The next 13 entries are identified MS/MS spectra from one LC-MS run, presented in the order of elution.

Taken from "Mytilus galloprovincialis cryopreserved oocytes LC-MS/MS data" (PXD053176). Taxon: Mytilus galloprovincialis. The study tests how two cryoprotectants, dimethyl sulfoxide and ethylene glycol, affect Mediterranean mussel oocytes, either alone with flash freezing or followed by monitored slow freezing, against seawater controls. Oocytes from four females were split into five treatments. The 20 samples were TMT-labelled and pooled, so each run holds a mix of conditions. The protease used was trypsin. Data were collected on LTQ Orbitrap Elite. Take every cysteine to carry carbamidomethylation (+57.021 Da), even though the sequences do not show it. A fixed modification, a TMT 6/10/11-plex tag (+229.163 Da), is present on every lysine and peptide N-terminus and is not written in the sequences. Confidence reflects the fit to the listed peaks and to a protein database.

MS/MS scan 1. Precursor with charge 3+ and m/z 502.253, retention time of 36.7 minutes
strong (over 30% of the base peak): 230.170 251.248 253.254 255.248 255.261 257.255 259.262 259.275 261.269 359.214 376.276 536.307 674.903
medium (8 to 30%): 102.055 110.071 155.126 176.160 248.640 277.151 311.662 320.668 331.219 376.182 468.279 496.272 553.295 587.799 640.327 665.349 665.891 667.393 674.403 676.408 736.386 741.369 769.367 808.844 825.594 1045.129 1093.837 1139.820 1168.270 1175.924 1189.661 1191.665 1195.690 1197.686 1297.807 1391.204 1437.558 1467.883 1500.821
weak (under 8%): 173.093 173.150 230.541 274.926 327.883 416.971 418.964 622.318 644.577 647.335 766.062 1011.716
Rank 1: EHGSEAECK 0.99
Identified fragments:
376.276  y(1)
536.307  y(2)
665.349  y(3)
736.386  y(4)
359.214  b(1)
496.272  b(2)
248.640  b(2)²⁺
553.295  b(3)
277.151  b(3)²⁺
640.327  b(4)
320.668  b(4)²⁺
769.367  b(5)
647.335  y(3)-H2O
622.318  b(4)-H2O
311.662  b(4)-H2O²⁺
376.182  b(5)-H2O²⁺
331.219  a(1)
468.279  a(2)
741.369  a(5)
102.055  Imm-E
110.071  Imm-H
230.170  tag ion

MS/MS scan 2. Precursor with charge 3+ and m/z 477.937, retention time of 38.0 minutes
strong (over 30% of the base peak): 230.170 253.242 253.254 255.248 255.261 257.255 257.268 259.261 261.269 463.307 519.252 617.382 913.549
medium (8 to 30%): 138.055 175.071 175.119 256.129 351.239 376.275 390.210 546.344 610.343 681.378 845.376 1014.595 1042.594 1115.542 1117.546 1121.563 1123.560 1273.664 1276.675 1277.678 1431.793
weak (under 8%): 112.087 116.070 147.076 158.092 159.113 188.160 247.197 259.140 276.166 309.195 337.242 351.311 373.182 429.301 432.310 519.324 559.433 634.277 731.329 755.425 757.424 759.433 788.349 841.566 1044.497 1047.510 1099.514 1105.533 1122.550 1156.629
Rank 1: KGGPDENTR 0.99
Identified fragments:
175.119  y(1)
276.166  y(2)
390.210  y(3)
519.252  y(4)
634.277  y(5)
731.329  y(6)
788.349  y(7)
845.376  y(8)
351.239  b(3)²⁺
913.549  b(5)
1042.594  b(6)
1156.629  b(7)
158.092  y(1)-NH3
259.140  y(2)-NH3
373.182  y(3)-NH3
559.433  a(1)
1014.595  a(6)
1431.793  parent
112.087  Imm-R-NH3
230.170  tag ion

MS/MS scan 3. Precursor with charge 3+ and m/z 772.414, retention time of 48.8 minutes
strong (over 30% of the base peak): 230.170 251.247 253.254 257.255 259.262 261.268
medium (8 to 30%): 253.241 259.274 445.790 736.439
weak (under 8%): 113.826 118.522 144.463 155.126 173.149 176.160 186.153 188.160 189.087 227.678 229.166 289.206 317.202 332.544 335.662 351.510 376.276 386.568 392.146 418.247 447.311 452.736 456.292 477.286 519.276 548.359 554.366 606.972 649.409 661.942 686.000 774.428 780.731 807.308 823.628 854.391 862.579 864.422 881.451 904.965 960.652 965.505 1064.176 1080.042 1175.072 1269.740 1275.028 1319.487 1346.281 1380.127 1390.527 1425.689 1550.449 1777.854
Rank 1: STSSSANKENDSTTAK 0.90
Identified fragments:
376.276  y(1)
447.311  y(2)
548.359  y(3)
649.409  y(4)
736.439  y(5)
965.505  y(7)
317.202  b(1)
418.247  b(2)
864.422  b(7)
774.428  y(10)-H2O²⁺
289.206  a(1)
477.286  a(3)
230.170  tag ion

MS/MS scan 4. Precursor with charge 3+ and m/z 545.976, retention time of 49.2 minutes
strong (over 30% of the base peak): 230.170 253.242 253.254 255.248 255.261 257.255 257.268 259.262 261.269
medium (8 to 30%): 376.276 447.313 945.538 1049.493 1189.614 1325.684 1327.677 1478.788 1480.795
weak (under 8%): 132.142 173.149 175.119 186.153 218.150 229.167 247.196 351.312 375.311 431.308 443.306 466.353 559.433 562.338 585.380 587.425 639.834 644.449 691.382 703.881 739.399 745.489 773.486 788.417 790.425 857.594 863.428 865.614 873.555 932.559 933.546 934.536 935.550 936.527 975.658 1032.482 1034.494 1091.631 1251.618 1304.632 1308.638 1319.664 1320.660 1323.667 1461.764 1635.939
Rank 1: KGEGDEDAK 0.90
Identified fragments:
376.276  y(1)
447.313  y(2)
562.338  y(3)
691.382  y(4)
863.428  y(6)
1049.493  y(8)
587.425  b(1)
644.449  b(2)
773.486  b(3)
945.538  b(5)
1189.614  b(7)
559.433  a(1)
745.489  a(3)
230.170  tag ion

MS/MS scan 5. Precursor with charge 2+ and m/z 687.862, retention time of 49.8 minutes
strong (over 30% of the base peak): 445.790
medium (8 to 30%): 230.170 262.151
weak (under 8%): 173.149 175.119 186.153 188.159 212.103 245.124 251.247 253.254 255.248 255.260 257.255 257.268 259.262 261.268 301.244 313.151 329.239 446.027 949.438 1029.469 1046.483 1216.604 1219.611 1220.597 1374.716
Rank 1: VPNTTQQDSR 0.90
Identified fragments:
175.119  y(1)
262.151  y(2)
949.438  y(8)
1046.483  y(9)
329.239  b(1)
245.124  y(2)-NH3
301.244  a(1)
1374.716  parent
230.170  tag ion

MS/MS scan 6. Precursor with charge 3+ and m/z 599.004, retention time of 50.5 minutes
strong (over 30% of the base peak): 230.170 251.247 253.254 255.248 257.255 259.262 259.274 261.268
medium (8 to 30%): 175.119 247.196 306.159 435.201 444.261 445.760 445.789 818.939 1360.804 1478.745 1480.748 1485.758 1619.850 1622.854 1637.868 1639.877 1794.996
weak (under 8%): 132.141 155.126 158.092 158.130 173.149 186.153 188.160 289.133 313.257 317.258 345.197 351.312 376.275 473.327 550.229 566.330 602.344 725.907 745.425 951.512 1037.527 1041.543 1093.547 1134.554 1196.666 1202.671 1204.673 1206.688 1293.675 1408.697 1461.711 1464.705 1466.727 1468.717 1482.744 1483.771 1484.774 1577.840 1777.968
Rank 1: DKGKEDEMR 0.90
Identified fragments:
175.119  y(1)
306.159  y(2)
435.201  y(3)
550.229  y(4)
1093.547  y(7)
725.907  y(8)²⁺
345.197  b(1)
1360.804  b(6)
745.425  b(7)²⁺
158.092  y(1)-NH3
289.133  y(2)-NH3
1794.996  parent
230.170  tag ion

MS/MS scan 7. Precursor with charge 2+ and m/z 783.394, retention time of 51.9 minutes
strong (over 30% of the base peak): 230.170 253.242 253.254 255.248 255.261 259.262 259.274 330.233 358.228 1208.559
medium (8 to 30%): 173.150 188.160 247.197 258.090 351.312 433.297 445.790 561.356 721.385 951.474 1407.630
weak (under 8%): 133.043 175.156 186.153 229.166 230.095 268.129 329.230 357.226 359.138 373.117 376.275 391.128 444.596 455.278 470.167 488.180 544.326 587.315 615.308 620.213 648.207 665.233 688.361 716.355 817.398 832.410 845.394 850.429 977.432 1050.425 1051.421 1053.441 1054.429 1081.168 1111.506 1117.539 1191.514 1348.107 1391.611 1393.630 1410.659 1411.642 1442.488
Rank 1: QPCTECQGK 0.99
Identified fragments:
376.275  y(1)
433.297  y(2)
561.356  y(3)
721.385  y(4)
850.429  y(5)
951.474  y(6)
1111.506  y(7)
1208.559  y(8)
358.228  b(1)
455.278  b(2)
615.308  b(3)
716.355  b(4)
845.394  b(5)
544.326  y(3)-NH3
832.410  y(5)-H2O
330.233  a(1)
587.315  a(3)
688.361  a(4)
359.138  internal PCT
373.117  internal CTE-H2O
391.128  internal CTE
488.180  internal PCTE
648.207  internal PCTEC
133.043  Imm-C(cam)
230.170  tag ion

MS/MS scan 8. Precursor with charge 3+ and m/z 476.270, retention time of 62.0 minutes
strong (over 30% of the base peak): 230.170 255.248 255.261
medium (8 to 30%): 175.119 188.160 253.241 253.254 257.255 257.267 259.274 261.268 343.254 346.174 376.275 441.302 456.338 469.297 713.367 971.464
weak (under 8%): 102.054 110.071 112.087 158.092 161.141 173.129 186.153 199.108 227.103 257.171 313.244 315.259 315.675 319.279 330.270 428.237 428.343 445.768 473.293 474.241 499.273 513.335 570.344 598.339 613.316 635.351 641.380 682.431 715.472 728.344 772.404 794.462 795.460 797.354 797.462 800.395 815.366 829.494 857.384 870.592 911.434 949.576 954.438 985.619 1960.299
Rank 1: LIPEDNANRR 0.99
Identified fragments:
175.119  y(1)
315.675  y(5)²⁺
971.464  y(8)
343.254  b(1)
456.338  b(2)
682.431  b(4)
797.462  b(5)
158.092  y(1)-NH3
428.237  y(3)-NH3
499.273  y(4)-NH3
613.316  y(5)-NH3
728.344  y(6)-NH3
857.384  y(7)-NH3
954.438  y(8)-NH3
315.259  a(1)
428.343  a(2)
102.054  Imm-E
112.087  Imm-R-NH3
230.170  tag ion

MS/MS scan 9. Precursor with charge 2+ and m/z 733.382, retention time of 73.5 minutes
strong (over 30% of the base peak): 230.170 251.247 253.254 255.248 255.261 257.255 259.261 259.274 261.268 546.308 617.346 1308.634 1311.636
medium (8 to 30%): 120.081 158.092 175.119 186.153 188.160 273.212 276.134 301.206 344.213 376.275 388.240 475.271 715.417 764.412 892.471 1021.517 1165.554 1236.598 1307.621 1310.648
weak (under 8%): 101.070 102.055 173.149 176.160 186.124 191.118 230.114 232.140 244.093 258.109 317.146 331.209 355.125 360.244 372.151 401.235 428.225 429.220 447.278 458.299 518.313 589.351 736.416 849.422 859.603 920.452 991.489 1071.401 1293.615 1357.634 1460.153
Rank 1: ASSAAFQENVGR 0.99
Identified fragments:
175.119  y(1)
232.140  y(2)
331.209  y(3)
849.422  y(7)
920.452  y(8)
991.489  y(9)
1165.554  y(11)
301.206  b(1)
388.240  b(2)
475.271  b(3)
546.308  b(4)
617.346  b(5)
764.412  b(6)
892.471  b(7)
1021.517  b(8)
158.092  y(1)-NH3
428.225  y(4)-NH3
273.212  a(1)
360.244  a(2)
447.278  a(3)
518.313  a(4)
589.351  a(5)
736.416  a(6)
230.114  internal SAA
317.146  internal SSAA
372.151  internal QEN
101.070  Imm-Q
102.055  Imm-E
120.081  Imm-F
230.170  tag ion

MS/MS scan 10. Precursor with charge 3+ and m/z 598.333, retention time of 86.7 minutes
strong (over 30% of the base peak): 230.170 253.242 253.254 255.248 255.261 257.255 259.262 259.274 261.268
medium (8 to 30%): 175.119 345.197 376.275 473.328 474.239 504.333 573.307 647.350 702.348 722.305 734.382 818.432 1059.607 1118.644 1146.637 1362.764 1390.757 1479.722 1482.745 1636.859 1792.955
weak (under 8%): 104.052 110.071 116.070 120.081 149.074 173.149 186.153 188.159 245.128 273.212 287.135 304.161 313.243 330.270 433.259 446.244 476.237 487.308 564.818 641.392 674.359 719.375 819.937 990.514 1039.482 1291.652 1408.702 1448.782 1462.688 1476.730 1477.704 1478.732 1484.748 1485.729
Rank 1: DEVEKSPFVER 0.99
Identified fragments:
175.119  y(1)
304.161  y(2)
647.350  y(5)
734.382  y(6)
1448.782  y(10)
345.197  b(1)
474.239  b(2)
573.307  b(3)
702.348  b(4)
1059.607  b(5)
1146.637  b(6)
1390.757  b(8)
287.135  y(2)-NH3
564.818  b(6)-H2O²⁺
446.244  a(2)
674.359  a(4)
1118.644  a(6)
1362.764  a(8)
120.081  Imm-F
230.170  tag ion

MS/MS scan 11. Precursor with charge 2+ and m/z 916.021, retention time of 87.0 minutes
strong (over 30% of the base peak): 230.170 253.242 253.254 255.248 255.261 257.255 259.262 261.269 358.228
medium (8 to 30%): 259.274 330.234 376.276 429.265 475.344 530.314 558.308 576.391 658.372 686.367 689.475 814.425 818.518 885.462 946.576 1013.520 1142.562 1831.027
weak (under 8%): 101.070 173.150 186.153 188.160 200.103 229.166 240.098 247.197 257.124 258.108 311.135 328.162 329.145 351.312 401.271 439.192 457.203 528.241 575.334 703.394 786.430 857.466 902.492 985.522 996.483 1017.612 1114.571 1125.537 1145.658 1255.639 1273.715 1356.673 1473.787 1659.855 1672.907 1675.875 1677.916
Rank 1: QAEQQAQELTVK 0.99
Identified fragments:
376.276  y(1)
475.344  y(2)
576.391  y(3)
689.475  y(4)
818.518  y(5)
946.576  y(6)
1017.612  y(7)
358.228  b(1)
429.265  b(2)
558.308  b(3)
686.367  b(4)
814.425  b(5)
885.462  b(6)
1013.520  b(7)
1142.562  b(8)
1255.639  b(9)
1125.537  b(8)-NH3
330.234  a(1)
401.271  a(2)
530.314  a(3)
658.372  a(4)
786.430  a(5)
857.466  a(6)
985.522  a(7)
1114.571  a(8)
1831.027  parent
311.135  internal AEQ-H2O
328.162  internal QQA
329.145  internal AEQ
457.203  internal AEQQ
101.070  Imm-Q
230.170  tag ion

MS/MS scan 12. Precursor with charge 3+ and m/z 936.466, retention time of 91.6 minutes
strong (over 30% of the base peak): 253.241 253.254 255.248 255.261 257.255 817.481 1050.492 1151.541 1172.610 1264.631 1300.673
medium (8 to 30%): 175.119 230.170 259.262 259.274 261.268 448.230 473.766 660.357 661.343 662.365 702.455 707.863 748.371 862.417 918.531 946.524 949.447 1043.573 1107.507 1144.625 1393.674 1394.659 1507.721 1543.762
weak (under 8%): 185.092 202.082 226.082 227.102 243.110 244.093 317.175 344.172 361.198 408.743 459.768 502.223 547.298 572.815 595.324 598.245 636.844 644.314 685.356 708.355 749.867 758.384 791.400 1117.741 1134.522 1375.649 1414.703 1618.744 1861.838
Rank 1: KDDEPEQNEITTSNSNVSWR 0.99
Identified fragments:
175.119  y(1)
361.198  y(2)
448.230  y(3)
547.298  y(4)
661.343  y(5)
748.371  y(6)
862.417  y(7)
949.447  y(8)
1050.492  y(9)
1151.541  y(10)
1264.631  y(11)
1393.674  y(12)
1507.721  y(13)
702.455  b(2)
817.481  b(3)
946.524  b(4)
473.766  b(4)²⁺
1043.573  b(5)
1172.610  b(6)
1300.673  b(7)
1414.703  b(8)
707.863  b(8)²⁺
1543.762  b(9)
344.172  y(2)-NH3
644.314  y(5)-NH3
1134.522  y(10)-NH3
1375.649  y(12)-H2O
1618.744  y(14)-NH3
918.531  a(4)
1144.625  a(6)
202.082  internal SN
226.082  internal NE-H2O
227.102  internal EP
243.110  internal QN
244.093  internal NE
598.245  internal PEQNE
230.170  tag ion

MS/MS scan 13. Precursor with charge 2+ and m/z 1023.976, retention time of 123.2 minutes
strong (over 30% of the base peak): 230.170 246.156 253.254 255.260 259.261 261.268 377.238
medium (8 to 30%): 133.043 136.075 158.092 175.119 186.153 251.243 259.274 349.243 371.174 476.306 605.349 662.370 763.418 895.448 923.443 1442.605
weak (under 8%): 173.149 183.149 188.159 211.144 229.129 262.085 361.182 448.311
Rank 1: FVEGTCPLCTYEDAR 0.99
Identified fragments:
175.119  y(1)
246.156  y(2)
361.182  y(3)
1442.605  y(12)
377.238  b(1)
476.306  b(2)
605.349  b(3)
662.370  b(4)
763.418  b(5)
923.443  b(6)
158.092  y(1)-NH3
229.129  y(2)-NH3
349.243  a(1)
448.311  a(2)
895.448  a(6)
183.149  internal PL-CO
211.144  internal PL
262.085  internal TC
371.174  internal CPL
133.043  Imm-C(cam)
136.075  Imm-Y
230.170  tag ion